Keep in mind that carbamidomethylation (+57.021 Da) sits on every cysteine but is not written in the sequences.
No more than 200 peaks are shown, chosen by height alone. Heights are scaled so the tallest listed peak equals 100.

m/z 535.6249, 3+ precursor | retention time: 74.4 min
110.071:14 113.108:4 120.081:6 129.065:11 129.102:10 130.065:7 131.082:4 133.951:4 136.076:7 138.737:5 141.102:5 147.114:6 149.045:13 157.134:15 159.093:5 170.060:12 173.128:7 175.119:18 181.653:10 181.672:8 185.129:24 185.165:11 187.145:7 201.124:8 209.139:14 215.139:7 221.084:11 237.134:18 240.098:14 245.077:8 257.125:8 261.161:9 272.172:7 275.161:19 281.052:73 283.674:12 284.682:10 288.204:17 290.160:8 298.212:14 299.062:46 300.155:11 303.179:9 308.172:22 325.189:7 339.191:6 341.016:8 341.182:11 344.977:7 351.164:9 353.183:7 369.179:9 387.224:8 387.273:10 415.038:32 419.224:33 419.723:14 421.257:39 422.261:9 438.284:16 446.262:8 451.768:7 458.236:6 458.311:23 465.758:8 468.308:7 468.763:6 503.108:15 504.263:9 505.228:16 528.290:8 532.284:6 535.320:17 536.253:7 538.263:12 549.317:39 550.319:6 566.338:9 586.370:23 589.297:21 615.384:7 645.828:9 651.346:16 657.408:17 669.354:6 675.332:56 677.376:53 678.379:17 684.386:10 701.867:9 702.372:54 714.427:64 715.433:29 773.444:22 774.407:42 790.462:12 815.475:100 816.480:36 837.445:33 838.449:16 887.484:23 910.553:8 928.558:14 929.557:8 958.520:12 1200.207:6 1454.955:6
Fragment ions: {"110.07": "Imm-H", "175.12": "y1", "240.10": "b2-NH3", "257.13": "b2", "272.17": "y2", "353.18": "b3-NH3", "387.22": "y7-CH4SO²⁺", "419.22": "y7²⁺", "419.72": "y7²⁺ iso1", "468.76": "y8²⁺", "528.29": "b10-H2O²⁺", "532.28": "y4", "538.26": "b5-H2O", "651.35": "b6-H2O", "669.35": "b6", "773.44": "y7-CH4SO", "837.45": "y7", "838.45": "y7 iso1"}
Peptide call: QQLADLVPAHM(+15.99)IPR - probable, 90%
PTMs: oxidation on M11 | Molecular formula: C70H117N21O20S | Theoretical neutral mass: 1603.8504 Da | Share of listed intensity explained: 14% | Bonds covered: 6 of 13 | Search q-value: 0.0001 | Stretches of unproven order: L3-L6, P8-H10, M11-I12
Probably co-isolated: HVALQQLTGAQAVIR (3+, m/z 535.65): b2 237.13, y2 288.20, b3 308.17, y3 387.27, b4 421.26, y4 458.31, b5 549.32, y5 586.37, y6 657.41, b6 677.38, y7 714.43, b7 790.46, y8 815.48, y9 928.56

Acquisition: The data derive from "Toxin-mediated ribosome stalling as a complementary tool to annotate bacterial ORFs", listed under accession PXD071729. The sample analysed here came from Mycobacterium tuberculosis H37Rv. Digestion protease: trypsin. Spectra from Orbitrap Eclipse.